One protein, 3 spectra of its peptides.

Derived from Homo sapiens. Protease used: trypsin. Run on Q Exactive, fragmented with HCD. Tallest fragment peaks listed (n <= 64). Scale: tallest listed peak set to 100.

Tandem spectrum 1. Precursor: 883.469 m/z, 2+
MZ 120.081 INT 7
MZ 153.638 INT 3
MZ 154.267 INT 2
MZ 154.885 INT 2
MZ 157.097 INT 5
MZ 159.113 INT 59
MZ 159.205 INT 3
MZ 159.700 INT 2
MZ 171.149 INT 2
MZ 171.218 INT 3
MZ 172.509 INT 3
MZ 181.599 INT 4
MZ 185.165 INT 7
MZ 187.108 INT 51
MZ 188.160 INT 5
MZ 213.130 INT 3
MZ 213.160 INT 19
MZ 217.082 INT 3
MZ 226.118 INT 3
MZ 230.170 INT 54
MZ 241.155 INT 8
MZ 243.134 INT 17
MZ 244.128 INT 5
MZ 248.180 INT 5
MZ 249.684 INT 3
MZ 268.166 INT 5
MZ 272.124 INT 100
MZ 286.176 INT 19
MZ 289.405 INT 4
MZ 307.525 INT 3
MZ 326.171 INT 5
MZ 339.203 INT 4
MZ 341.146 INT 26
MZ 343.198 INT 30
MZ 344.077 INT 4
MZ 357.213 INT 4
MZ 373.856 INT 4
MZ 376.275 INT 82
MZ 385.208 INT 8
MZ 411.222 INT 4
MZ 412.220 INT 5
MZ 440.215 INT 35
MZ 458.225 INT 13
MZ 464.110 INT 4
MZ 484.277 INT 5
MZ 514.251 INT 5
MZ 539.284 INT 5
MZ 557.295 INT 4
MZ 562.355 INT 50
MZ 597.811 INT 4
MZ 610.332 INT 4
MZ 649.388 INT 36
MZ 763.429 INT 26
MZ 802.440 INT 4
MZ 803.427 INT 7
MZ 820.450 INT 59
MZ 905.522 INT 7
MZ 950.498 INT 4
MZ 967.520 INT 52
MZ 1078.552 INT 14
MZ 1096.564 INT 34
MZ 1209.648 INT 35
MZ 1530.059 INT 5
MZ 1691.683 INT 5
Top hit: SVVGDVLEFGNSWK[TMT6plex], probability 0.99
Peak labels:
* 376.275 = y1+
* 562.355 = y2+
* 649.388 = y3+
* 763.429 = y4+
* 820.450 = y5+
* 967.520 = y6+
* 1096.564 = y7+
* 1209.648 = y8+
* 187.108 = b2+
* 286.176 = b3+
* 343.198 = b4+
* 458.225 = b5+
* 557.295 = b6+
* 802.440 = y5-H2O+
* 803.427 = y5-NH3+
* 950.498 = y6-NH3+
* 1078.552 = y7-H2O+
* 268.166 = b3-H2O+
* 440.215 = b5-H2O+
* 539.284 = b6-H2O+
* 159.113 = a2+
* 157.097 = VG internal
* 185.165 = VL-CO internal
* 213.160 = VL internal
* 243.134 = LE internal
* 272.124 = VGD internal
* 385.208 = GDVL internal
* 120.081 = imm. F
* 230.170 = tag ion

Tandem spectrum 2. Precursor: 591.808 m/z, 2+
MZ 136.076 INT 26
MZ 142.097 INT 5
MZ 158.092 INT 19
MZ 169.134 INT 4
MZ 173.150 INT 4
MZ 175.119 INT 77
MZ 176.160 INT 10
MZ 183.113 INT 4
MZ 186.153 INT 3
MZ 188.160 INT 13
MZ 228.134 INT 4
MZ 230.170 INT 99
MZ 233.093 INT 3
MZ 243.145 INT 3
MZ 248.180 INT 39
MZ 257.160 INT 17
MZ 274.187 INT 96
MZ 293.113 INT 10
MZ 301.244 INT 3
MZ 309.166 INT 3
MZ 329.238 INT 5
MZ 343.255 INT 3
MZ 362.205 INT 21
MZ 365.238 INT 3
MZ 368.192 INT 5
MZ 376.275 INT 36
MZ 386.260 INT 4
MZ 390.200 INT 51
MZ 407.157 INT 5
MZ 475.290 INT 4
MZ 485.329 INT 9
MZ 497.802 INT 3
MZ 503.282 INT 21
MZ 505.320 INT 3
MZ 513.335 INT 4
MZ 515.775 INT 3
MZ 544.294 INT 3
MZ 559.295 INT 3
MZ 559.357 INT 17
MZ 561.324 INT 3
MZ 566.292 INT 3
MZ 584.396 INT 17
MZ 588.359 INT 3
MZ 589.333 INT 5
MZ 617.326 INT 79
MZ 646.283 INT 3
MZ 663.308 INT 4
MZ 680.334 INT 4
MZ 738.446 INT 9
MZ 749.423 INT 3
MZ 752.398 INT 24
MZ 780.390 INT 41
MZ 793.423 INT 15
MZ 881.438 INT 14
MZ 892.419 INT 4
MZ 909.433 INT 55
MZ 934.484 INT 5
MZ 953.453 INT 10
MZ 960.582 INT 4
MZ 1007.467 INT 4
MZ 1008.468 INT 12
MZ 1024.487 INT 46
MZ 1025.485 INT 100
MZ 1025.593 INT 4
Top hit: [TMT6plex]-C[Carbamidomethyl]LNYEVR, probability 0.99
Peak labels:
* 175.119 = y1+
* 274.187 = y2+
* 566.292 = y4+
* 680.334 = y5+
* 793.423 = y6+
* 390.200 = b1+
* 503.282 = b2+
* 617.326 = b3+
* 780.390 = b4+
* 909.433 = b5+
* 158.092 = y1-NH3+
* 257.160 = y2-NH3+
* 663.308 = y5-NH3+
* 362.205 = a1+
* 475.290 = a2+
* 589.333 = a3+
* 752.398 = a4+
* 881.438 = a5+
* 228.134 = LN internal
* 293.113 = YE internal
* 407.157 = NYE internal
* 136.076 = imm. Y
* 230.170 = tag ion

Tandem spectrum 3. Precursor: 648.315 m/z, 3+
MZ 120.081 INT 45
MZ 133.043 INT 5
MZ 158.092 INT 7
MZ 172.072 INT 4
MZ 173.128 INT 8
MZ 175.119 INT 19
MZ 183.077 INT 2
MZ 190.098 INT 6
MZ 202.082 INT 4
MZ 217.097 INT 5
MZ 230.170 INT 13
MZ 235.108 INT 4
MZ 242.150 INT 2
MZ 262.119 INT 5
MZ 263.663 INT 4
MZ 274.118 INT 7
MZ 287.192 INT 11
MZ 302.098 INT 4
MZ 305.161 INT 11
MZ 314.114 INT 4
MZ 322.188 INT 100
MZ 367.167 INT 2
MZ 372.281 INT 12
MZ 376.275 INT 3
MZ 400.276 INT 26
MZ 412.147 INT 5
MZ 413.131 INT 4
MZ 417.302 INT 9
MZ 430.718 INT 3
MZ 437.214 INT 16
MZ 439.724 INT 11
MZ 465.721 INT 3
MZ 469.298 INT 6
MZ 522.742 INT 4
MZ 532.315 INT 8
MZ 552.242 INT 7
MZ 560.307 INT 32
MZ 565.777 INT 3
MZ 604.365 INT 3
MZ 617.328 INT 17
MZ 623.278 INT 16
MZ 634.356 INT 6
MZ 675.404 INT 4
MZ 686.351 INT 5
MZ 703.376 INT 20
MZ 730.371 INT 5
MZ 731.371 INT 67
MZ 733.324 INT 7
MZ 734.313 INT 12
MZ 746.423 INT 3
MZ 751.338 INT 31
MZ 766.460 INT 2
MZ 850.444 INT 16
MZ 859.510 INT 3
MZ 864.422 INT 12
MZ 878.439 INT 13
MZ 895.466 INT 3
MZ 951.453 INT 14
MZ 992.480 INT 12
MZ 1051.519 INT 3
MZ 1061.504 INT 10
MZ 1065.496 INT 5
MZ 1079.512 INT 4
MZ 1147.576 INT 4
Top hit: [TMT6plex]-GLC[Carbamidomethyl]GNFNSIQADDFR, probability 0.99
Peak labels:
* 175.119 = y1+
* 322.188 = y2+
* 437.214 = y3+
* 552.242 = y4+
* 623.278 = y5+
* 751.338 = y6+
* 864.422 = y7+
* 951.453 = y8+
* 1065.496 = y9+
* 287.192 = b1+
* 400.276 = b2+
* 560.307 = b3+
* 617.328 = b4+
* 731.371 = b5+
* 878.439 = b6+
* 992.480 = b7+
* 1079.512 = b8+
* 158.092 = y1-NH3+
* 305.161 = y2-NH3+
* 733.324 = y6-H2O+
* 734.313 = y6-NH3+
* 367.167 = y6-H2O++
* 1061.504 = b8-H2O+
* 372.281 = a2+
* 532.315 = a3+
* 703.376 = a5+
* 850.444 = a6+
* 1051.519 = a8+
* 172.072 = GN internal
* 202.082 = NS internal
* 242.150 = IQ internal
* 262.119 = NF internal
* 302.098 = ADD internal
* 120.081 = imm. F
* 133.043 = imm. C(cam)
* 230.170 = tag ion

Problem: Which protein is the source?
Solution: Mucin-5AC (MUC5AC, P98088).